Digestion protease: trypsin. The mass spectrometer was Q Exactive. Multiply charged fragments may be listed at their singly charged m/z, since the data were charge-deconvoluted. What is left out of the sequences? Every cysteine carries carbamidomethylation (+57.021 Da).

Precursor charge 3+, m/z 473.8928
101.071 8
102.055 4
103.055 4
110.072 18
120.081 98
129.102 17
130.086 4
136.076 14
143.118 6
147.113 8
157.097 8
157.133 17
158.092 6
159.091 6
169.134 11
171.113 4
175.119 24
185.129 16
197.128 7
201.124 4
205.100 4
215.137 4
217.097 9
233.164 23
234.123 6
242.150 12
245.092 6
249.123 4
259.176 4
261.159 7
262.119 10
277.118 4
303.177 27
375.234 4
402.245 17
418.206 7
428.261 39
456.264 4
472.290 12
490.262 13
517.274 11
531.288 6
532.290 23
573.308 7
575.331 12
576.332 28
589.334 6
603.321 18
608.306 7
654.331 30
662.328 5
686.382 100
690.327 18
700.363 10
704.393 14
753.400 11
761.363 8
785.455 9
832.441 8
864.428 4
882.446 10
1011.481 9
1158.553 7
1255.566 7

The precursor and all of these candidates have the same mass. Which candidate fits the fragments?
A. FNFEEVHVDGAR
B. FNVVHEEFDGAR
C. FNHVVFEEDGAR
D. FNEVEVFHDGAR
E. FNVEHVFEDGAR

FNFEEVHVDGAR, labeled A.

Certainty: 99%
Fragment matches: y1 175.12, y3 303.18, y4 418.21, y5 517.27, y6 654.33, y7 753.40, y8 882.45, y9 1011.48, y10 1158.55, b2 262.12, y1-NH3 158.09, y8-H2O 864.43, y11-NH3 1255.57, b2-NH3 245.09, a2 234.12, immonium E 102.06, immonium H 110.07, immonium F 120.08